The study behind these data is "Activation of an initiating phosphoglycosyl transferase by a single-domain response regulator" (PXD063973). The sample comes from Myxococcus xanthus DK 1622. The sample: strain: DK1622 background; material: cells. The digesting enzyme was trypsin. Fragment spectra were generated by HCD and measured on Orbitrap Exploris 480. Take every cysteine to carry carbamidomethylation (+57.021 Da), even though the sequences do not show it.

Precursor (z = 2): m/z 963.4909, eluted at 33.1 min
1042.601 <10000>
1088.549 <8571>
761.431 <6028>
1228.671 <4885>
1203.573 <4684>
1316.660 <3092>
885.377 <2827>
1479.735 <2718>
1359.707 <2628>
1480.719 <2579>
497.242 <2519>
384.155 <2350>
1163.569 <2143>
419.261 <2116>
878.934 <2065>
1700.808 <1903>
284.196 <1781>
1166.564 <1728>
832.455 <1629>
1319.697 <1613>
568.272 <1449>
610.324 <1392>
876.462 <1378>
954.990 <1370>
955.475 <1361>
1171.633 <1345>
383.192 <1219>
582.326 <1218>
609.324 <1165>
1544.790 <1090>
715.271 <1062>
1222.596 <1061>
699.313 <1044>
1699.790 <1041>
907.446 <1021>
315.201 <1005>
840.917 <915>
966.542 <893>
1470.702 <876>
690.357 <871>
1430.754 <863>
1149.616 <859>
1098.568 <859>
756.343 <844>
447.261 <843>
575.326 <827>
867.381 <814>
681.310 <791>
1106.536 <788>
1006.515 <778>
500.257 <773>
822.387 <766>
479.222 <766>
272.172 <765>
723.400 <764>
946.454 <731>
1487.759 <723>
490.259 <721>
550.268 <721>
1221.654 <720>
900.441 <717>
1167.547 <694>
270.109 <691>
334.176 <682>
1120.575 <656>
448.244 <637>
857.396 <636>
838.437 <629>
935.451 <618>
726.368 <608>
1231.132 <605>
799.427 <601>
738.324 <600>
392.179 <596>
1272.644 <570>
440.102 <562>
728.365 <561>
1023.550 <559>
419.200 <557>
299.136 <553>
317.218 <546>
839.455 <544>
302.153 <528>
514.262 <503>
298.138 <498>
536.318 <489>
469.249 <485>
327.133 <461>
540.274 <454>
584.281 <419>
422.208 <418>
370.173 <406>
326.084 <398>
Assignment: LIGYYLDPDSVELDSVK
Confidence: very strong
Alternatives: none
Modified residues: none | Molecular formula: C88H136N18O30 | Error: +0.1 ppm | Bonds covered: 9 of 16 | Organism: Myxococcus xanthus | Observed mass: 1924.967 Da
Ion assignments:
y(4) 448.24
y(6) 690.36
y(8) 876.46
y(10) 1088.55
y(11) 1203.57
y(12) 1316.66
y(13) 1479.74
y(15) 1699.79
b(3) 284.20
b(4) 447.26
b(5) 610.32
b(6) 723.40
b(7) 838.44
y(3)-18 315.20
a(5) 582.33
precursor-17^2 954.99
internal-IGY 334.18
internal-GYY 384.16
internal-YLD 392.18
internal-IGYY 497.24
y(15) iso1 1700.81